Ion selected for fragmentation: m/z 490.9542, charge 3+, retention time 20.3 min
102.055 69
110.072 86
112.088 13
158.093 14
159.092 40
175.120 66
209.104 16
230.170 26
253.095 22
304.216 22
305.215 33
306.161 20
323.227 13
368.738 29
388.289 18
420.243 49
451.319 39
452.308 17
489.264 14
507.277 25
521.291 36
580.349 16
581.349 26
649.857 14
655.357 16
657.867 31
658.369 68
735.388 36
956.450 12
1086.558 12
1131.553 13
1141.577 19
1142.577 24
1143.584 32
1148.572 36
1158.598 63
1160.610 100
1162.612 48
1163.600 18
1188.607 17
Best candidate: (tmtpro)-SEVDEK(tmtpro)R
Probability: 0.95
Other possibilities: none
Formula: C50[13C]14H109N13[15N]4O21
Calculated monoisotopic mass: 1469.8335 Da
Error: +4.9 ppm
Matched intensity: 25%
Backbone bonds with an ion: 4 of 6
From protein: Dystonin (Dst, Q91ZU6)
Order not shown by the fragments: S1-E2, V3-D4
Peak assignments:
102.055 69 E immonium
110.072 86 unassigned
112.088 13 R-NH3 immonium
158.093 14 y1-NH3
159.092 40 unassigned
175.120 66 y1
209.104 16 unassigned
230.170 26 unassigned
253.095 22 unassigned
304.216 22 y2++
305.215 33 cleaved tag
306.161 20 unassigned
323.227 13 unassigned
368.738 29 y3++
388.289 18 unassigned
420.243 49 unassigned
451.319 39 unassigned
452.308 17 unassigned
489.264 14 unassigned
507.277 25 unassigned
521.291 36 b2
580.349 16 unassigned
581.349 26 unassigned
649.857 14 unassigned
655.357 16 unassigned
657.867 31 unassigned
658.369 68 unassigned
735.388 36 b4
956.450 12 unassigned
1086.558 12 unassigned
1131.553 13 unassigned
1141.577 19 unassigned
1142.577 24 unassigned
1143.584 32 unassigned
1148.572 36 unassigned
1158.598 63 unassigned
1160.610 100 unassigned
1162.612 48 unassigned
1163.600 18 unassigned
1188.607 17 unassigned

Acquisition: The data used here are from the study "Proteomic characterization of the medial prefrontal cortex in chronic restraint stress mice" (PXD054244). The biological material was derived from Mus musculus. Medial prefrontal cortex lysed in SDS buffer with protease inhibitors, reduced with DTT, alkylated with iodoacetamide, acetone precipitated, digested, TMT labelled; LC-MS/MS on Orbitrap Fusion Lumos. Experimental condition: material: medial prefrontal cortex. Digestion enzyme: trypsin. Mass spectrometer: Orbitrap Fusion Lumos.